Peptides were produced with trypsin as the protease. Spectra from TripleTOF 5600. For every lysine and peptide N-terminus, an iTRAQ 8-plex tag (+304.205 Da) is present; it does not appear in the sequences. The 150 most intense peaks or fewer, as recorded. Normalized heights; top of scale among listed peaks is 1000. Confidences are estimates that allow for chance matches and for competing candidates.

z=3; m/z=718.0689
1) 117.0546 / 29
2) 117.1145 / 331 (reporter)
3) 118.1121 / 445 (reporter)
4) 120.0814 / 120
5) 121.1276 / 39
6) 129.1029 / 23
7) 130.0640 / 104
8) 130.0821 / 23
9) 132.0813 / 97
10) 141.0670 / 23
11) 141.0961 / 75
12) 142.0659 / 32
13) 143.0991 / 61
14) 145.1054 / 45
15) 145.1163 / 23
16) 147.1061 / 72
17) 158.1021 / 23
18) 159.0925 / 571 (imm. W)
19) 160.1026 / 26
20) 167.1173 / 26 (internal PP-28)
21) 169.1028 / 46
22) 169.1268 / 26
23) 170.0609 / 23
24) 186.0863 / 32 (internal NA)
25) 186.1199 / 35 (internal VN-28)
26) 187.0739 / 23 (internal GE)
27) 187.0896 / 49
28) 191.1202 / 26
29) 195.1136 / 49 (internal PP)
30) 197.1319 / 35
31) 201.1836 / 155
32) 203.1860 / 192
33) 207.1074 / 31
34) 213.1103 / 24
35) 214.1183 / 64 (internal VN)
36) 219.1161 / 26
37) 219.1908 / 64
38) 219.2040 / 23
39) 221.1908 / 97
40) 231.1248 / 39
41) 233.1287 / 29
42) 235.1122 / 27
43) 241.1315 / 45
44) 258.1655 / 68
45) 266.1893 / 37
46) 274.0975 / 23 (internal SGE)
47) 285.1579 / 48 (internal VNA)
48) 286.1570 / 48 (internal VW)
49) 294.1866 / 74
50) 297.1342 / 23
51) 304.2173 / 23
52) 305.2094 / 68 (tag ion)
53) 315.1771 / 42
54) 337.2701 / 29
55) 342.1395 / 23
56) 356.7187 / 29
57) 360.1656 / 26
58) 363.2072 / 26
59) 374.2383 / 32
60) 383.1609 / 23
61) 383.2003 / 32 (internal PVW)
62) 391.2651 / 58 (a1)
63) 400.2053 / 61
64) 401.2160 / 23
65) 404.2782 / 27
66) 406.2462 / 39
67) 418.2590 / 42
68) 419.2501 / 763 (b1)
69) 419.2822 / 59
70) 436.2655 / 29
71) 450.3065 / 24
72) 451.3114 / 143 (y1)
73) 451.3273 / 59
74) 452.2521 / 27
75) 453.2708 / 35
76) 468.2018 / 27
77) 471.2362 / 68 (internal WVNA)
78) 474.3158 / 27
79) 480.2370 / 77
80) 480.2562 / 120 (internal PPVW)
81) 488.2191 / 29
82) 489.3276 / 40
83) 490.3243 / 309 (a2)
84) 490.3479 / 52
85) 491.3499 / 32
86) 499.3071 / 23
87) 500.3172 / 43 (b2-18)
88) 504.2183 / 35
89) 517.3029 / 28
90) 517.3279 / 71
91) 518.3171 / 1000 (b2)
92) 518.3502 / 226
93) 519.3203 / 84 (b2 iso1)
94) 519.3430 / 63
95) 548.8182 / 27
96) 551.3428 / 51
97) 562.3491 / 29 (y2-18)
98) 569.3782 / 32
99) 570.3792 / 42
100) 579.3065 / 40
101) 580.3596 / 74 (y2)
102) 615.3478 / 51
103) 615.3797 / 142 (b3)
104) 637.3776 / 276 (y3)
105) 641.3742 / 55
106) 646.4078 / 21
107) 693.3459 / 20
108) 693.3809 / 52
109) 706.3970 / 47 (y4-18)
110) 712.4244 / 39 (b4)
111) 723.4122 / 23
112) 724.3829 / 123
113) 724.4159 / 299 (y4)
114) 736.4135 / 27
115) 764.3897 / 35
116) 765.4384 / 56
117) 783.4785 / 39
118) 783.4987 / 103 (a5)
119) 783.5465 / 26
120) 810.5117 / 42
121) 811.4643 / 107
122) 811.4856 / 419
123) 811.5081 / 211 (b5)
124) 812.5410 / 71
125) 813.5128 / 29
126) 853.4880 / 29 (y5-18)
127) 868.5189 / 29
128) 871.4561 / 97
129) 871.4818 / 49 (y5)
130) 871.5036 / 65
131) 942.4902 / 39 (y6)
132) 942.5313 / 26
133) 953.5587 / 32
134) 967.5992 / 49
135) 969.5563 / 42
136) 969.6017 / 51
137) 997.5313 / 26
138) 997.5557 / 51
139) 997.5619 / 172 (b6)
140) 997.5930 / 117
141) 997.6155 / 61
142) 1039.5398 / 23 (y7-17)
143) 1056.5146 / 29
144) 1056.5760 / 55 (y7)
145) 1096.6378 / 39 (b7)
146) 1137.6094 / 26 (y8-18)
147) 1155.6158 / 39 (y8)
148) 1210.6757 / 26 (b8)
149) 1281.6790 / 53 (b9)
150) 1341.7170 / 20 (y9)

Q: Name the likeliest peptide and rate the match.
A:
1. NVPPVWVNAFSGEK (99%)

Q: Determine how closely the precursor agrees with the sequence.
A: Using the theoretical m/z of 718.0719, one obtains an error of -4.1 ppm.

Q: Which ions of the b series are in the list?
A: b1, b2, b3, b4, b5, b6, b7, b8 and b9.